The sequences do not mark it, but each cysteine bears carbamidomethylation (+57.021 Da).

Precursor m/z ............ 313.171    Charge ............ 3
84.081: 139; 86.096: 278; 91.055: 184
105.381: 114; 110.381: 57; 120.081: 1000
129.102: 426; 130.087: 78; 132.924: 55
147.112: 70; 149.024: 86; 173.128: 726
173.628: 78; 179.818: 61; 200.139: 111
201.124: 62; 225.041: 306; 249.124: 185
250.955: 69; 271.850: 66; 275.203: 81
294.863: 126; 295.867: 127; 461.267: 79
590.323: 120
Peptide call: SLFEDAKK
Confidence: 99%
PTMs: none; Theoretical neutral mass: 936.4916 Da; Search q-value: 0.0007; Source protein: ATP-dependent zinc metalloprotease FtsH (ftsH, O69076); Neutral mass: 936.491 Da; Stretches of unproven order: S1-L2
Identified fragments:
84.081: 139 [immonium K-NH3]; 86.096: 278 [immonium L/I]; 91.055: 184 [?]
105.381: 114 [?]; 110.381: 57 [?]; 120.081: 1000 [immonium F]
129.102: 426 [y1-H2O+]; 130.087: 78 [y1-NH3+]; 132.924: 55 [?]
147.112: 70 [y1+]; 149.024: 86 [?]; 173.128: 726 [a2+]
173.628: 78 [y3++]; 179.818: 61 [?]; 200.139: 111 [internal AK]
201.124: 62 [b2+]; 225.041: 306 [?]; 249.124: 185 [?]
250.955: 69 [?]; 271.850: 66 [?]; 275.203: 81 [y2+]
294.863: 126 [?]; 295.867: 127 [?]; 461.267: 79 [y4+]
590.323: 120 [y5+]

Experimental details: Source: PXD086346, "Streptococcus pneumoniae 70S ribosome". organism=Streptococcus pneumoniae TIGR4. The study checks for ribosomal protein bL27 and its N-terminal processing in purified 70S ribosomes of Streptococcus pneumoniae. Ribosomes from wild-type TIGR4 are compared with those from a TIGR4 mutant lacking the Prp protease, one run each. Recorded for this sample: strain: TIGR4; material: purified 70S ribosome; genotype: wild type; extract: in-gel trypsin digest, three gel slices. Digest: trypsin. The instrument used was Q Exactive HF.